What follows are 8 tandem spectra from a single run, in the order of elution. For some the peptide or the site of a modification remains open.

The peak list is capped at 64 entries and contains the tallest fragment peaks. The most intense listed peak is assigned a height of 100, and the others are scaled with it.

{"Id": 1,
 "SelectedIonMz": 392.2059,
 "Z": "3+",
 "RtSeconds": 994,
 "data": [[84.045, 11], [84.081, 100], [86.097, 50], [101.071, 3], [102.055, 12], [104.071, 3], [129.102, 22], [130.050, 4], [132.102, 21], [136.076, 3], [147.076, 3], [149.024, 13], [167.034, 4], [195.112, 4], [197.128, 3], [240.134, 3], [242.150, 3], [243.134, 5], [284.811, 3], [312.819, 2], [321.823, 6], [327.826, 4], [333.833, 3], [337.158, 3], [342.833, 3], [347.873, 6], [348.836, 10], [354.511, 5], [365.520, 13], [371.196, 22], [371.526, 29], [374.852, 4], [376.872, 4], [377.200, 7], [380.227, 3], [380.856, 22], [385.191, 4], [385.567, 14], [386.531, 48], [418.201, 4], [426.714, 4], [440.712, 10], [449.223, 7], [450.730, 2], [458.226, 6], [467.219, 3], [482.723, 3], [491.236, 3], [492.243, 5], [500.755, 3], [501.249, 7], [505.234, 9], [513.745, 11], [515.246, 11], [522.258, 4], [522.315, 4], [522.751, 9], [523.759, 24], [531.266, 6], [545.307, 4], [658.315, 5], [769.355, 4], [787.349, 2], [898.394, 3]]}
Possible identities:
#1 KEAEEAEKQL	90%
Modifications: none
Error: +6.9 ppm
Cleavages seen: 5 of 9
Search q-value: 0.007
Order not shown by the fragments: E2-E4, E5-A6, K8-Q9
Matched peaks: 84.081 Imm-K-NH3 | 86.097 Imm-L/I | 386.531 precursor-NH3 3+ | 523.759 y9 2+ | 132.102 y1 | 102.055 Imm-E | 515.246 y9-NH3 2+ | 84.045 Imm-E-H2O | 513.745 b9-NH3 2+ | 449.223 b8-H2O 2+ | 458.226 b4 | 658.315 b6 | 243.134 y2-NH3 | 522.258 b9 2+ | 769.355 b7-H2O | 240.134 b2-H2O | 101.071 Imm-Q | 242.150 y2-H2O | 787.349 b7 | 450.730 y8-NH3 2+

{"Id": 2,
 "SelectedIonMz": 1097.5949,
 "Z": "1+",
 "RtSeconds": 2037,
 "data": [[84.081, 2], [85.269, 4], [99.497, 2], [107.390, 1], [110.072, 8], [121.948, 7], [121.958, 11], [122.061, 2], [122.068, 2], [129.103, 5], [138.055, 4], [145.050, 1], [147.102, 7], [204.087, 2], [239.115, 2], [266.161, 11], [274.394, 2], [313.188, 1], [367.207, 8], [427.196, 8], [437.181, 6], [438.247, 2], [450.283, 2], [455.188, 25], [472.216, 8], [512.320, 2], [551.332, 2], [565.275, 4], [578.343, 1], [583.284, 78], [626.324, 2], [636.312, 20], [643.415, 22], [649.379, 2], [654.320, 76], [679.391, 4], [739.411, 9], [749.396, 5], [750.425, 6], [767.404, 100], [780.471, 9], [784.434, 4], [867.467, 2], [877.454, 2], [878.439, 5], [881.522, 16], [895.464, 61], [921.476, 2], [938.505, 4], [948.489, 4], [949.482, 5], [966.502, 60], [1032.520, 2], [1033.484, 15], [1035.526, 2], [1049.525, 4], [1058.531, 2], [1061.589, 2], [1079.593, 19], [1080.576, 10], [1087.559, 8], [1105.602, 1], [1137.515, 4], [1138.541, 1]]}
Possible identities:
#1 SETHKAIQAL	99%
Modifications: none
Error: -0.0 ppm
Cleavages seen: 8 of 9
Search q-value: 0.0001
Order not shown by the fragments: S1-E2
Matched peaks: 767.404 b7 | 583.284 b5 | 654.320 b6 | 895.464 b8 | 966.502 b9 | 455.188 b4 | 643.415 y6 | 636.312 b6-H2O | 1079.593 precursor-H2O | 881.522 y8 | 266.161 internal HK | 1080.576 precursor-NH3 | 780.471 y7 | 739.411 a7 | 110.072 Imm-H | 427.196 a4 | 367.207 internal THK | 949.482 b9-NH3 | 878.439 b8-NH3 | 749.396 b7-H2O | 938.505 a9 | 948.489 b9-H2O | 565.275 b5-H2O | 867.467 a8 | 239.115 internal TH | 84.081 Imm-K-NH3 | 877.454 b8-H2O | 438.247 internal THKA | 626.324 a6 | 450.283 internal HKAI | 313.188 y3-H2O

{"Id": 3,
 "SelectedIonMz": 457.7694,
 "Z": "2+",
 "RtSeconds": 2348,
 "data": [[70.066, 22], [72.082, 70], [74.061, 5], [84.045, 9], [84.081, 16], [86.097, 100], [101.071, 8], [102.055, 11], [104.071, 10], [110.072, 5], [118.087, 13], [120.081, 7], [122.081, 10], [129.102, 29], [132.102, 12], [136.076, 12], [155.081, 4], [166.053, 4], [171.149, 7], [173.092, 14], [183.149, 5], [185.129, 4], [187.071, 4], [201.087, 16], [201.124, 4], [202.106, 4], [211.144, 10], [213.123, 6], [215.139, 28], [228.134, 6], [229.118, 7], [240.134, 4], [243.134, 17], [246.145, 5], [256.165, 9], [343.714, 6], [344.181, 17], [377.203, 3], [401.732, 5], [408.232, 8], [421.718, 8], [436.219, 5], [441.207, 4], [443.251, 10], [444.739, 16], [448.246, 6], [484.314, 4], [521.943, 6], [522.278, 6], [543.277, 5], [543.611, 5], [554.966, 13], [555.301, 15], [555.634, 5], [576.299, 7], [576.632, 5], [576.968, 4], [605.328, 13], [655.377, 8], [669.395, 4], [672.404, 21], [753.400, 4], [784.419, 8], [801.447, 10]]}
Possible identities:
#1 LEKIGQQV	60%
#2 IELGQKQV	20%
#3 LENALKNI	10%
Another sequence also explains some of the peaks.
Matched peaks for the leading candidate: 86.097 Imm-L/I | 72.082 Imm-V | 215.139 a2 | 672.404 y6 | 243.134 b2 | 84.081 Imm-K-NH3 | 118.087 y1 | 102.055 Imm-E | 801.447 y7 | 84.045 Imm-E-H2O | 101.071 Imm-Q | 655.377 y6-NH3 | 784.419 y7-NH3 | 229.118 y2-NH3 | 228.134 y2-H2O | 246.145 y2 | 669.395 b6 | 484.314 b4

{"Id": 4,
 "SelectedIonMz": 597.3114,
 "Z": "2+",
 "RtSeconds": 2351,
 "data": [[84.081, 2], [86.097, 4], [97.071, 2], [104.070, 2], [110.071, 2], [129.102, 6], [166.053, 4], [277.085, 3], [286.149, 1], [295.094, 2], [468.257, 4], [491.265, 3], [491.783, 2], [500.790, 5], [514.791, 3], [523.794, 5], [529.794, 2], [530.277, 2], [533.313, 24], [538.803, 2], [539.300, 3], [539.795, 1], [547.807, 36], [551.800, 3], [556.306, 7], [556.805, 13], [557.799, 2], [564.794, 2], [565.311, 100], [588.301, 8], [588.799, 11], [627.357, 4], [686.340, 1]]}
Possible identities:
#1 KEEELYRNL	40%
Matched peaks: 565.311 y4 | 588.799 precursor-NH3 2+ | 588.301 precursor-H2O 2+ | 86.097 Imm-L/I | 84.081 Imm-K-NH3

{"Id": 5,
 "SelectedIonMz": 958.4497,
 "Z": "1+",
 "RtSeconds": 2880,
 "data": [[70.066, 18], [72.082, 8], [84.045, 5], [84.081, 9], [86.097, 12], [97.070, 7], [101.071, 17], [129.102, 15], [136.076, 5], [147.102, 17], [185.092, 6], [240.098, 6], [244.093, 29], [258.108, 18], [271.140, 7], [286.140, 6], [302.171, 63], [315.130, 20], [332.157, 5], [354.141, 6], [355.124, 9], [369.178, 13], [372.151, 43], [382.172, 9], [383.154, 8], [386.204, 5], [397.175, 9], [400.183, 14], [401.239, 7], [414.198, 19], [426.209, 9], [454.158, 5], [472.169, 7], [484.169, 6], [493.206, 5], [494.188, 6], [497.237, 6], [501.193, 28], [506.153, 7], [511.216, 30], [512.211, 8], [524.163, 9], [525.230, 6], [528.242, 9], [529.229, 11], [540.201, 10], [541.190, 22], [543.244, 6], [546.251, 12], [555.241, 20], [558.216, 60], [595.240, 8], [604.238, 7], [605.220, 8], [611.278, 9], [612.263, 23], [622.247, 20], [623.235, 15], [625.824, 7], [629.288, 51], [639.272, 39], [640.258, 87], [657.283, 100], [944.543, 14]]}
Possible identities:
#1 NEQEGVPSV	99%
Modifications: none
Error: +2.2 ppm
Cleavages seen: 5 of 8
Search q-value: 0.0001
Order not shown by the fragments: N1-E2, P7-V9
Matched peaks: 657.283 b6 | 640.258 b6-NH3 | 302.171 y3 | 558.216 b5 | 629.288 a6 | 372.151 b3 | 639.272 b6-H2O | 244.093 b2 | 501.193 b4 | 541.190 b5-NH3 | 315.130 internal QEG | 414.198 internal QEGV | 70.066 Imm-P | 258.108 internal EQ | 101.071 Imm-Q | 540.201 b5-H2O | 72.082 Imm-V | 401.239 y4 | 185.092 internal PS | 484.169 b4-NH3 | 240.098 internal EQ-H2O | 286.140 internal EGV | 84.045 Imm-E-H2O

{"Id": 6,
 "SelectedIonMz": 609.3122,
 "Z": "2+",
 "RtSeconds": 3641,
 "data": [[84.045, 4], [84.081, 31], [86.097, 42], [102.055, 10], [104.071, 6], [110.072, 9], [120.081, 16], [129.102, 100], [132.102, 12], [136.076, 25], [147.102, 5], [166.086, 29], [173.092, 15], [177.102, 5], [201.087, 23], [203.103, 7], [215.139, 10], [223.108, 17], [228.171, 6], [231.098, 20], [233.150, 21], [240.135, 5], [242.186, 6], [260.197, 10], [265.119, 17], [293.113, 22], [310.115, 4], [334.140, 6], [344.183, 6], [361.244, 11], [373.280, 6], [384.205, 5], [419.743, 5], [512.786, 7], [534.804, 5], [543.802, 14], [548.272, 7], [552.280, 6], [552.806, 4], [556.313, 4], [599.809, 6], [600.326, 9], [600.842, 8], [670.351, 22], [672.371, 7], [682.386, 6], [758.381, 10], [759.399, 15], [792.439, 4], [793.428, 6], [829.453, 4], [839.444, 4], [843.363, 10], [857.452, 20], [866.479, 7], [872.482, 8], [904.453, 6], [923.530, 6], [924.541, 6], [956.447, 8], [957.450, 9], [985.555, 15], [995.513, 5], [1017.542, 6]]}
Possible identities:
#1 AELNKNPVEGF	99%
Modifications: none
Error: +0.9 ppm
Cleavages seen: 8 of 10
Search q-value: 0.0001
Order not shown by the fragments: A1-E2, N4-K5
Matched peaks: 86.097 Imm-L/I | 84.081 Imm-K-NH3 | 166.086 y1 | 201.087 b2 | 670.351 b6 | 223.108 y2 | 120.081 Imm-F | 173.092 a2 | 102.055 Imm-E | 548.272 y5 | 866.479 b8 | 334.140 y3-H2O | 1017.542 y9 | 904.453 y8 | 995.513 b9 | 384.205 b7 2+ | 84.045 Imm-E-H2O | 556.313 b5

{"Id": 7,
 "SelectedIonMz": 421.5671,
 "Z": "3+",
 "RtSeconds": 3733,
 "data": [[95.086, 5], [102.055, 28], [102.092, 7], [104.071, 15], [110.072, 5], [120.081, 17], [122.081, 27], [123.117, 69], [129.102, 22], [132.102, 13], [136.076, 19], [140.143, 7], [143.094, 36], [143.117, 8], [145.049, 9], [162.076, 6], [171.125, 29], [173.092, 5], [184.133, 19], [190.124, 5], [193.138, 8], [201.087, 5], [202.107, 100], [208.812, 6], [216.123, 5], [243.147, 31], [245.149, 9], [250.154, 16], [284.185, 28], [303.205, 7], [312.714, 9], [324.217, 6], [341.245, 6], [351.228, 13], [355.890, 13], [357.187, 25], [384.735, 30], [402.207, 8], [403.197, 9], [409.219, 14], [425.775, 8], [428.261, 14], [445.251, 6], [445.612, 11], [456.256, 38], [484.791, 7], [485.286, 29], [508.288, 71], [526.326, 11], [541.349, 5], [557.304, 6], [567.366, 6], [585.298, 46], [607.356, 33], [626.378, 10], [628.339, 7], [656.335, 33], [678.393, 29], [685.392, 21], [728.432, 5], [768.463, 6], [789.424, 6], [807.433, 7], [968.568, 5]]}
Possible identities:
#1 REAVEAVVRSF	99%
Modifications: none
Error: +1.3 ppm
Cleavages seen: 6 of 10
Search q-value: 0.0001
Order not shown by the fragments: R1-A3, R9-F11
Matched peaks: 508.288 y4 | 585.298 b5 | 456.256 b4 | 656.335 b6 | 607.356 y5 | 678.393 y6 | 102.055 Imm-E | 357.187 b3 | 120.081 Imm-F | 409.219 y3 | 428.261 a4 | 628.339 a6 | 807.433 y7 | 557.304 a5 | 789.424 y7-H2O

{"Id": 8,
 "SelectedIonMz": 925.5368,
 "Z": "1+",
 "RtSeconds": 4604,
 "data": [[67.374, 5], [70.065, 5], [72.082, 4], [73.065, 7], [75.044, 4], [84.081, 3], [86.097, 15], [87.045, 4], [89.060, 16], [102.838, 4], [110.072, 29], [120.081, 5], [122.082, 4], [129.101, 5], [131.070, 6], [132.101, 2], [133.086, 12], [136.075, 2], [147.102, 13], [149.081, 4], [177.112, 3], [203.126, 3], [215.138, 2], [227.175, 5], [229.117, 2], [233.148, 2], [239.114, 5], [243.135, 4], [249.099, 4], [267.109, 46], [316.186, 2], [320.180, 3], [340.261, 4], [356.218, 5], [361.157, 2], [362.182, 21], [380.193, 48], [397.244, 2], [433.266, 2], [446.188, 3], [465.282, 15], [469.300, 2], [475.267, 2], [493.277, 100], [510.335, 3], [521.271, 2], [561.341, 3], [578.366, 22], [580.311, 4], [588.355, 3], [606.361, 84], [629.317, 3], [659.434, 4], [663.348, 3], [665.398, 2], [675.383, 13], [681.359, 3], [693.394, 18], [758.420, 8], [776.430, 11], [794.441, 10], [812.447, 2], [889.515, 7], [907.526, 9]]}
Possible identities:
#1 HELLISTL	99%
Modifications: none
Error: +1.6 ppm
Cleavages seen: 6 of 7
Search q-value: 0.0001
Order not shown by the fragments: H1-E2
Matched peaks: 493.277 b4 | 606.361 b5 | 380.193 b3 | 267.109 b2 | 110.072 Imm-H | 578.366 a5 | 693.394 b6 | 465.282 a4 | 86.097 Imm-L/I | 675.383 b6-H2O | 776.430 b7-H2O | 794.441 b7 | 907.526 precursor-H2O | 356.218 internal ELL | 227.175 internal LL | 239.114 a2 | 243.135 internal EL | 659.434 y6 | 340.261 internal LLI | 588.355 b5-H2O | 320.180 y3 | 475.267 b4-H2O | 233.148 y2 | 132.101 y1 | 215.138 y2-H2O | 469.300 internal ELLI | 665.398 a6 | 433.266 y4

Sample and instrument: The sample comes from Homo sapiens. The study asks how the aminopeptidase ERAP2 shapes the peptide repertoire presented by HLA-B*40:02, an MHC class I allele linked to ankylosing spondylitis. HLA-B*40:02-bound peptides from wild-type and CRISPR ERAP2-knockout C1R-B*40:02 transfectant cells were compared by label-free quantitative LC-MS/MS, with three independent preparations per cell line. Sample details: strain: HMy2.C1R transfected with HLA-B*40:02; material: B lymphoblastoid cells; extract: HLA class I-bound peptides (W6/32 immunoaffinity, acid elution). No digest: the peptides were measured without adding a protease. The mass spectrometer used was Q Exactive, with HCD as the fragmentation method.